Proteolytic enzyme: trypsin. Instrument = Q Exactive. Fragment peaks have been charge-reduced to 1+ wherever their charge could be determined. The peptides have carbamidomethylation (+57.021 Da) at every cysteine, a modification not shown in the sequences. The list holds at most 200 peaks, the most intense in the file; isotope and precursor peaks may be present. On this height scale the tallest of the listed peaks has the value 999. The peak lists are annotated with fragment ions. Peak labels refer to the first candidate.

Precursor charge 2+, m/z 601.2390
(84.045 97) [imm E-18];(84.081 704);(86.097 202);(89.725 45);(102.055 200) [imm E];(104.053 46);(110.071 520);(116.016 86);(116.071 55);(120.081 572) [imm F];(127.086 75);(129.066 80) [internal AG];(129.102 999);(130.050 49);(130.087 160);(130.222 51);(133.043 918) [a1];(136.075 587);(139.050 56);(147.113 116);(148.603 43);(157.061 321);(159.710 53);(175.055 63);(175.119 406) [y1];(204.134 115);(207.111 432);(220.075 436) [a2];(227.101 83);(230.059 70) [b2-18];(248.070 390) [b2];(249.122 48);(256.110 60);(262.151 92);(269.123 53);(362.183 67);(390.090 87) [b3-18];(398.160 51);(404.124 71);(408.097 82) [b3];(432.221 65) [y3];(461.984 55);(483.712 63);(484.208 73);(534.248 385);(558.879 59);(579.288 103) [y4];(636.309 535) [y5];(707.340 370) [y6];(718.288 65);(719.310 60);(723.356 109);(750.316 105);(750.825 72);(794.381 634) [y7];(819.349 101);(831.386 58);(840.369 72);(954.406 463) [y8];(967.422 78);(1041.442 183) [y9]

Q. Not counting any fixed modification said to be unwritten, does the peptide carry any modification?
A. Negative.

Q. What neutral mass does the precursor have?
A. Taking the proton mass 1.00728 off the m/z and then multiplying by 2 gives 1200.463 Da.

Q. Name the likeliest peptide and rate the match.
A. CSCSAGFQER
Estimated confidence: secure, 99%
Also possible: n/a

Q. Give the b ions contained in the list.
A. b2 and b3.

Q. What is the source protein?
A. Ephrin type-A receptor 10 (EPHA10, Q5JZY3), residues 269 to 278.